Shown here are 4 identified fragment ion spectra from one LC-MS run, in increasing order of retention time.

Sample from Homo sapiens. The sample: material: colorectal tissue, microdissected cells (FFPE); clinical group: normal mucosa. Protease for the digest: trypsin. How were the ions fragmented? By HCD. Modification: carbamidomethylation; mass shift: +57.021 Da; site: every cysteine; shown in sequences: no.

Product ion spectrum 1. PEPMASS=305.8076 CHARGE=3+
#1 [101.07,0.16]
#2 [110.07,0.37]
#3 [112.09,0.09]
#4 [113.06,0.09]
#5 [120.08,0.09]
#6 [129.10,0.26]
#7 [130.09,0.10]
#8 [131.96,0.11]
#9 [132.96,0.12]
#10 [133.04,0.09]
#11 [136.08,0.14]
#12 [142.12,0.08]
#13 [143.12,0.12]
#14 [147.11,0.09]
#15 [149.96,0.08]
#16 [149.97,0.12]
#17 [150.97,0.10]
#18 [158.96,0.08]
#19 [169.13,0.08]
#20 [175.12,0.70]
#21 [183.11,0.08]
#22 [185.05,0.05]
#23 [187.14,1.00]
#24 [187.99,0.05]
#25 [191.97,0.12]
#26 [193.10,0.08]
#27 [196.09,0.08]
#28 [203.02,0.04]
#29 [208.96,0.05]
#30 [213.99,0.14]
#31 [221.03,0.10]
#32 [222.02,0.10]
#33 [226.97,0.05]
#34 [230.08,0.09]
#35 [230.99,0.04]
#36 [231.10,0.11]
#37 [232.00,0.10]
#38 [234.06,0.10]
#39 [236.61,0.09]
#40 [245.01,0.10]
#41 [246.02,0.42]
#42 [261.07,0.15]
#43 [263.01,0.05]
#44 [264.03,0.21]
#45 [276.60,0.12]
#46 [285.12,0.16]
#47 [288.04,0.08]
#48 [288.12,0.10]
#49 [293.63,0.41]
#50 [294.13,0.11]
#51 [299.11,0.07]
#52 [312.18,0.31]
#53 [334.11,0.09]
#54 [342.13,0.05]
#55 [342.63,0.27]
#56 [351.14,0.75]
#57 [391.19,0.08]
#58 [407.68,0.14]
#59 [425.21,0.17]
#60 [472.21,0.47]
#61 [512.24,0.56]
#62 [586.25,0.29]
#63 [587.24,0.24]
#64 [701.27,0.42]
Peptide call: TLN(deam)NCHR, probability 0.90 or TLNN(deam)CHR, probability 0.05
Localization is not certain.
Theoretical neutral mass: 914.4028 Da
Backbone bonds with an ion: 6 of 6
Precursor neutral mass: 914.401 Da
Order not fixed by the main ion series: none
Matched peaks, assuming the first:
#1 [101.07,0.16] (?)
#2 [110.07,0.37] (Imm-H)
#3 [112.09,0.09] (Imm-R-NH3)
#4 [113.06,0.09] (?)
#5 [120.08,0.09] (?)
#6 [129.10,0.26] (?)
#7 [130.09,0.10] (?)
#8 [131.96,0.11] (?)
#9 [132.96,0.12] (?)
#10 [133.04,0.09] (Imm-C(cam))
#11 [136.08,0.14] (?)
#12 [142.12,0.08] (?)
#13 [143.12,0.12] (?)
#14 [147.11,0.09] (?)
#15 [149.96,0.08] (?)
#16 [149.97,0.12] (?)
#17 [150.97,0.10] (?)
#18 [158.96,0.08] (?)
#19 [169.13,0.08] (?)
#20 [175.12,0.70] (y1+)
#21 [183.11,0.08] (?)
#22 [185.05,0.05] (?)
#23 [187.14,1.00] (a2+)
#24 [187.99,0.05] (?)
#25 [191.97,0.12] (?)
#26 [193.10,0.08] (?)
#27 [196.09,0.08] (?)
#28 [203.02,0.04] (?)
#29 [208.96,0.05] (?)
#30 [213.99,0.14] (?)
#31 [221.03,0.10] (?)
#32 [222.02,0.10] (?)
#33 [226.97,0.05] (?)
#34 [230.08,0.09] (int(N(deam)N))
#35 [230.99,0.04] (?)
#36 [231.10,0.11] (?)
#37 [232.00,0.10] (?)
#38 [234.06,0.10] (?)
#39 [236.61,0.09] (y3++)
#40 [245.01,0.10] (?)
#41 [246.02,0.42] (?)
#42 [261.07,0.15] (?)
#43 [263.01,0.05] (?)
#44 [264.03,0.21] (?)
#45 [276.60,0.12] (?)
#46 [285.12,0.16] (y4-NH3++)
#47 [288.04,0.08] (?)
#48 [288.12,0.10] (?)
#49 [293.63,0.41] (y4++)
#50 [294.13,0.11] (?)
#51 [299.11,0.07] (?)
#52 [312.18,0.31] (y2+)
#53 [334.11,0.09] (?)
#54 [342.13,0.05] (?)
#55 [342.63,0.27] (y5-NH3++)
#56 [351.14,0.75] (y5++)
#57 [391.19,0.08] (?)
#58 [407.68,0.14] (y6++)
#59 [425.21,0.17] (?)
#60 [472.21,0.47] (y3+)
#61 [512.24,0.56] (?)
#62 [586.25,0.29] (y4+)
#63 [587.24,0.24] (?)
#64 [701.27,0.42] (y5+)

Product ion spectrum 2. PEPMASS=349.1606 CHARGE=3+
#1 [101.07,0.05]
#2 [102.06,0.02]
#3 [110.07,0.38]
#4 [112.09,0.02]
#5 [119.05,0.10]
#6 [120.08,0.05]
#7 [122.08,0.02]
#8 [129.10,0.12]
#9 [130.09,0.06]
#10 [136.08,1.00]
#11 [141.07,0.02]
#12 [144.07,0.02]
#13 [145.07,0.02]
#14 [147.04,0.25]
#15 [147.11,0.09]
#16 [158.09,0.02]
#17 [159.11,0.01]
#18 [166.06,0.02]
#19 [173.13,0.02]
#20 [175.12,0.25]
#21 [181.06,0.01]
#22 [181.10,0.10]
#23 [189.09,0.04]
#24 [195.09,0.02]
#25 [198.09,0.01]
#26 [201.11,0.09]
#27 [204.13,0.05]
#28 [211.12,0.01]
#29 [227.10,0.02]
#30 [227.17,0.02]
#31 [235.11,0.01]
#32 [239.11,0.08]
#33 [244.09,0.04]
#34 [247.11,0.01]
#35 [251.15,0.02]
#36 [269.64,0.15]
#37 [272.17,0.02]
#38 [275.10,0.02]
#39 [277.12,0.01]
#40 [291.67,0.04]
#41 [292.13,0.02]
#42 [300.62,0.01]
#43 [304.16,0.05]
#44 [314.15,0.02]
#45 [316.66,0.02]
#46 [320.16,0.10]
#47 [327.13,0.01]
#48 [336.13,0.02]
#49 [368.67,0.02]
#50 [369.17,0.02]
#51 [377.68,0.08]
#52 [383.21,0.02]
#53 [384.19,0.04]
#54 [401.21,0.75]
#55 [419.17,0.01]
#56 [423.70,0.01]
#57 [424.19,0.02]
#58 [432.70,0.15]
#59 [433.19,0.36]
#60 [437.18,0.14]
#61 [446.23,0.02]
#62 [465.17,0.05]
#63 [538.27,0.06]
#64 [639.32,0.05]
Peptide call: YQDTHPER, probability 0.99
Theoretical neutral mass: 1044.4625 Da
Backbone bonds with an ion: 6 of 7
Precursor neutral mass: 1044.460 Da
Order not fixed by the main ion series: Y1-Q2
Matched peaks:
#1 [101.07,0.05] (Imm-Q)
#2 [102.06,0.02] (Imm-E)
#3 [110.07,0.38] (Imm-H)
#4 [112.09,0.02] (Imm-R-NH3)
#5 [119.05,0.10] (?)
#6 [120.08,0.05] (?)
#7 [122.08,0.02] (?)
#8 [129.10,0.12] (?)
#9 [130.09,0.06] (?)
#10 [136.08,1.00] (Imm-Y)
#11 [141.07,0.02] (?)
#12 [144.07,0.02] (?)
#13 [145.07,0.02] (?)
#14 [147.04,0.25] (?)
#15 [147.11,0.09] (?)
#16 [158.09,0.02] (y1-NH3+)
#17 [159.11,0.01] (?)
#18 [166.06,0.02] (?)
#19 [173.13,0.02] (?)
#20 [175.12,0.25] (y1+)
#21 [181.06,0.01] (?)
#22 [181.10,0.10] (?)
#23 [189.09,0.04] (?)
#24 [195.09,0.02] (?)
#25 [198.09,0.01] (?)
#26 [201.11,0.09] (y3++)
#27 [204.13,0.05] (?)
#28 [211.12,0.01] (int(TH-CO))
#29 [227.10,0.02] (int(PE))
#30 [227.17,0.02] (?)
#31 [235.11,0.01] (?)
#32 [239.11,0.08] (int(TH))
#33 [244.09,0.04] (int(QD))
#34 [247.11,0.01] (?)
#35 [251.15,0.02] (?)
#36 [269.64,0.15] (y4++)
#37 [272.17,0.02] (?)
#38 [275.10,0.02] (b2-NH3+)
#39 [277.12,0.01] (?)
#40 [291.67,0.04] (?)
#41 [292.13,0.02] (b2+)
#42 [300.62,0.01] (?)
#43 [304.16,0.05] (y2+)
#44 [314.15,0.02] (?)
#45 [316.66,0.02] (?)
#46 [320.16,0.10] (y5++)
#47 [327.13,0.01] (?)
#48 [336.13,0.02] (?)
#49 [368.67,0.02] (y6-H2O++)
#50 [369.17,0.02] (y6-NH3++)
#51 [377.68,0.08] (y6++)
#52 [383.21,0.02] (y3-H2O+)
#53 [384.19,0.04] (y3-NH3+)
#54 [401.21,0.75] (y3+)
#55 [419.17,0.01] (?)
#56 [423.70,0.01] (?)
#57 [424.19,0.02] (?)
#58 [432.70,0.15] (y7-H2O++)
#59 [433.19,0.36] (y7-NH3++)
#60 [437.18,0.14] (?)
#61 [446.23,0.02] (?)
#62 [465.17,0.05] (?)
#63 [538.27,0.06] (y4+)
#64 [639.32,0.05] (y5+)

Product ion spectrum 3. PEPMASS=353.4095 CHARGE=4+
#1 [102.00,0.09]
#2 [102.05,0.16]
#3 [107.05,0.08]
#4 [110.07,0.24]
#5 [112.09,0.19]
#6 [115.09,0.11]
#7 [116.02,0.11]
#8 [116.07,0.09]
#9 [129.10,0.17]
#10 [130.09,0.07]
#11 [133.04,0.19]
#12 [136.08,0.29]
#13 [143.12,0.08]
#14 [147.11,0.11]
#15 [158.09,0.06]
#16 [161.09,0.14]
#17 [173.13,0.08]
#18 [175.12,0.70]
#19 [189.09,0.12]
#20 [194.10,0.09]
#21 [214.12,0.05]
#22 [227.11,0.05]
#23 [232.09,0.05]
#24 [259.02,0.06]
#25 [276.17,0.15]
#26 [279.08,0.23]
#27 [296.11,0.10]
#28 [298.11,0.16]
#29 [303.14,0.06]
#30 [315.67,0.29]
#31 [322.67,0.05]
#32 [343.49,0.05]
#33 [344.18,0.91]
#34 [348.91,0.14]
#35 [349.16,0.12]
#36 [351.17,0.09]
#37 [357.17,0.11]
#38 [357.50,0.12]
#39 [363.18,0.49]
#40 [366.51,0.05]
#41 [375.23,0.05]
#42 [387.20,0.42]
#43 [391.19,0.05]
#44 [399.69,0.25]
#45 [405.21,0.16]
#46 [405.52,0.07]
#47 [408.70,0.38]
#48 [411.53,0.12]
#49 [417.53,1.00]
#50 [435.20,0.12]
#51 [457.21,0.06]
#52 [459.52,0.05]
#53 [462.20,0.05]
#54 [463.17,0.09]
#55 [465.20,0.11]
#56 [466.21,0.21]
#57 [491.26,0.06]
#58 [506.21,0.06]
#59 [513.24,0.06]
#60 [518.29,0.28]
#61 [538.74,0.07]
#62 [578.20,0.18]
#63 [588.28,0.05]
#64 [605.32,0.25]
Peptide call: CYRDEGSRPDR, probability 0.99
Theoretical neutral mass: 1409.6106 Da
Backbone bonds with an ion: 8 of 10
Precursor neutral mass: 1409.609 Da
Order not fixed by the main ion series: S7-R8, P9-D10
Matched peaks:
#1 [102.00,0.09] (?)
#2 [102.05,0.16] (Imm-E)
#3 [107.05,0.08] (?)
#4 [110.07,0.24] (?)
#5 [112.09,0.19] (Imm-R-NH3)
#6 [115.09,0.11] (?)
#7 [116.02,0.11] (?)
#8 [116.07,0.09] (?)
#9 [129.10,0.17] (?)
#10 [130.09,0.07] (?)
#11 [133.04,0.19] (a1+)
#12 [136.08,0.29] (Imm-Y)
#13 [143.12,0.08] (?)
#14 [147.11,0.11] (?)
#15 [158.09,0.06] (y1-NH3+)
#16 [161.09,0.14] (?)
#17 [173.13,0.08] (?)
#18 [175.12,0.70] (y1+)
#19 [189.09,0.12] (?)
#20 [194.10,0.09] (y3++)
#21 [214.12,0.05] (?)
#22 [227.11,0.05] (?)
#23 [232.09,0.05] (b3-NH3++)
#24 [259.02,0.06] (?)
#25 [276.17,0.15] (?)
#26 [279.08,0.23] (?)
#27 [296.11,0.10] (a2+)
#28 [298.11,0.16] (?)
#29 [303.14,0.06] (?)
#30 [315.67,0.29] (y5++)
#31 [322.67,0.05] (?)
#32 [343.49,0.05] (?)
#33 [344.18,0.91] (y6++)
#34 [348.91,0.14] (parent-H2O++++)
#35 [349.16,0.12] (parent-NH3++++)
#36 [351.17,0.09] (?)
#37 [357.17,0.11] (?)
#38 [357.50,0.12] (?)
#39 [363.18,0.49] (y9+++)
#40 [366.51,0.05] (?)
#41 [375.23,0.05] (?)
#42 [387.20,0.42] (y3+)
#43 [391.19,0.05] (?)
#44 [399.69,0.25] (y7-H2O++)
#45 [405.21,0.16] (?)
#46 [405.52,0.07] (?)
#47 [408.70,0.38] (y7++)
#48 [411.53,0.12] (?)
#49 [417.53,1.00] (y10+++)
#50 [435.20,0.12] (int(YRD))
#51 [457.21,0.06] (y8-H2O++)
#52 [459.52,0.05] (?)
#53 [462.20,0.05] (?)
#54 [463.17,0.09] (b3-NH3+)
#55 [465.20,0.11] (?)
#56 [466.21,0.21] (y8++)
#57 [491.26,0.06] (?)
#58 [506.21,0.06] (?)
#59 [513.24,0.06] (?)
#60 [518.29,0.28] (?)
#61 [538.74,0.07] (?)
#62 [578.20,0.18] (b4-NH3+)
#63 [588.28,0.05] (?)
#64 [605.32,0.25] (?)

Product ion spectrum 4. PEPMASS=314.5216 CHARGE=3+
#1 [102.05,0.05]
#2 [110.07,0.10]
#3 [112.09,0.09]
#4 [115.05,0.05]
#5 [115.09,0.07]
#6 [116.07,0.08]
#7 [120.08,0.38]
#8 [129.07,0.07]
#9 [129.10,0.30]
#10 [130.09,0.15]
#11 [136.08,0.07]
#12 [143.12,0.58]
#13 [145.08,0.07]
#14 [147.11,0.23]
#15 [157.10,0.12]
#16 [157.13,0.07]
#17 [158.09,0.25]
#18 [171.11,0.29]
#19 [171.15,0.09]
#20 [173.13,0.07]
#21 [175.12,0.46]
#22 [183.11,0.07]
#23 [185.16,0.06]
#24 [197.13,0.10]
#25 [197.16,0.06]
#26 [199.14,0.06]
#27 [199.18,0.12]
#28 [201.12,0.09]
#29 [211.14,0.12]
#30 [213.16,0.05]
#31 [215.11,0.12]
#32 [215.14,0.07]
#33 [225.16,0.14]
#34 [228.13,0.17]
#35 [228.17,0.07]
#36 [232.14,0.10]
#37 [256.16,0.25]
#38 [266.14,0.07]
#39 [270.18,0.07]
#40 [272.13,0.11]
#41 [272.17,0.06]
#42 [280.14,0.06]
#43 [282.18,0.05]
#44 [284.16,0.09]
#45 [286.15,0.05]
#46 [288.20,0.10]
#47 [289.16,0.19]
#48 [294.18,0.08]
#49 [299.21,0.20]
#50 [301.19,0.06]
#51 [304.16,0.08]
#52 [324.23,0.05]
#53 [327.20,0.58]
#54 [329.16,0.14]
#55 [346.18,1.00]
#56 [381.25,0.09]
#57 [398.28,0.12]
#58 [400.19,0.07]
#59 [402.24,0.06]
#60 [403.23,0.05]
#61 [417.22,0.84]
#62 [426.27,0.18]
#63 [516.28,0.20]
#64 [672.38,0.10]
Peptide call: AVVGVVAGGGR, probability 0.99
Theoretical neutral mass: 940.5454 Da
Backbone bonds with an ion: 9 of 10
Precursor neutral mass: 940.543 Da
Order not fixed by the main ion series: A1-V2
Matched peaks:
#1 [102.05,0.05] (?)
#2 [110.07,0.10] (?)
#3 [112.09,0.09] (Imm-R-NH3)
#4 [115.05,0.05] (int(GG))
#5 [115.09,0.07] (?)
#6 [116.07,0.08] (?)
#7 [120.08,0.38] (?)
#8 [129.07,0.07] (int(AG))
#9 [129.10,0.30] (int(VG-CO))
#10 [130.09,0.15] (?)
#11 [136.08,0.07] (?)
#12 [143.12,0.58] (a2+)
#13 [145.08,0.07] (y3++)
#14 [147.11,0.23] (?)
#15 [157.10,0.12] (int(VG))
#16 [157.13,0.07] (?)
#17 [158.09,0.25] (y1-NH3+)
#18 [171.11,0.29] (b2+)
#19 [171.15,0.09] (int(VV-CO))
#20 [173.13,0.07] (?)
#21 [175.12,0.46] (y1+)
#22 [183.11,0.07] (?)
#23 [185.16,0.06] (?)
#24 [197.13,0.10] (?)
#25 [197.16,0.06] (?)
#26 [199.14,0.06] (int(VV))
#27 [199.18,0.12] (?)
#28 [201.12,0.09] (?)
#29 [211.14,0.12] (?)
#30 [213.16,0.05] (?)
#31 [215.11,0.12] (y2-NH3+)
#32 [215.14,0.07] (?)
#33 [225.16,0.14] (?)
#34 [228.13,0.17] (int(VAG))
#35 [228.17,0.07] (?)
#36 [232.14,0.10] (y2+)
#37 [256.16,0.25] (int(VVG))
#38 [266.14,0.07] (?)
#39 [270.18,0.07] (b3+)
#40 [272.13,0.11] (y3-NH3+)
#41 [272.17,0.06] (?)
#42 [280.14,0.06] (?)
#43 [282.18,0.05] (?)
#44 [284.16,0.09] (?)
#45 [286.15,0.05] (?)
#46 [288.20,0.10] (?)
#47 [289.16,0.19] (y3+)
#48 [294.18,0.08] (?)
#49 [299.21,0.20] (a4+)
#50 [301.19,0.06] (?)
#51 [304.16,0.08] (?)
#52 [324.23,0.05] (?)
#53 [327.20,0.58] (b4+)
#54 [329.16,0.14] (y4-NH3+)
#55 [346.18,1.00] (y4+)
#56 [381.25,0.09] (?)
#57 [398.28,0.12] (a5+)
#58 [400.19,0.07] (y5-NH3+)
#59 [402.24,0.06] (?)
#60 [403.23,0.05] (?)
#61 [417.22,0.84] (y5+)
#62 [426.27,0.18] (b5+)
#63 [516.28,0.20] (y6+)
#64 [672.38,0.10] (y8+)